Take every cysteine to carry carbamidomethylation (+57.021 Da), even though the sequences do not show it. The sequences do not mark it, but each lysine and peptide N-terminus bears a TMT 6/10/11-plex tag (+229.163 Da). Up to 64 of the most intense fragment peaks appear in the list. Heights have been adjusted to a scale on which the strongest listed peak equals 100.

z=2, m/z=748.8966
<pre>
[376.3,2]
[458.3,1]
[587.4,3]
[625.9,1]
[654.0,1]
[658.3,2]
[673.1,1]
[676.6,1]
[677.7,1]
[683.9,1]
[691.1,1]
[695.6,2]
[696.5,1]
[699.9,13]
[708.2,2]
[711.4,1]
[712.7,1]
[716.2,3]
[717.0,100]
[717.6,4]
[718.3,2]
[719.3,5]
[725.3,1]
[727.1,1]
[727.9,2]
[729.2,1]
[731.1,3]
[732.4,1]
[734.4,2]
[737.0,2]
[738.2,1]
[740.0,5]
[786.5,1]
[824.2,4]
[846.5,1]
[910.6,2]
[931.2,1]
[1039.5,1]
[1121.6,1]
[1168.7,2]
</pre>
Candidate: VEEAQGM(+15.99)MK (toss-up, 50%); alternatively VEEAQGMM(+15.99)K (toss-up, 40%)
Protein: Luc7-like protein 3 (LUC7L3, O95232); Protein positions: 152-160; Species: Homo sapiens; Measured neutral mass: 1495.779 Da
What each peak is (best match): 587.4 = b(3) | 740.0 = parent-H2O²⁺

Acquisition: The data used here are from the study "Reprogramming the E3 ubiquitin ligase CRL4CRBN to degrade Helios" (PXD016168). Source species: Homo sapiens. Sample details: run type: fraction series; strain: Jurkat; material: cells; health: T-cell acute lymphoblastic leukemia cell line; time: 4 hours; tmt channels: vehicle (DMSO) x3, ALV1 1 µM, ALV2 1 µM; fraction: 11. Digestion of the proteins employed trypsin. Run on Orbitrap Fusion Lumos, fragmented with CID. The fragment scans are low resolution (about ±0.5 m/z).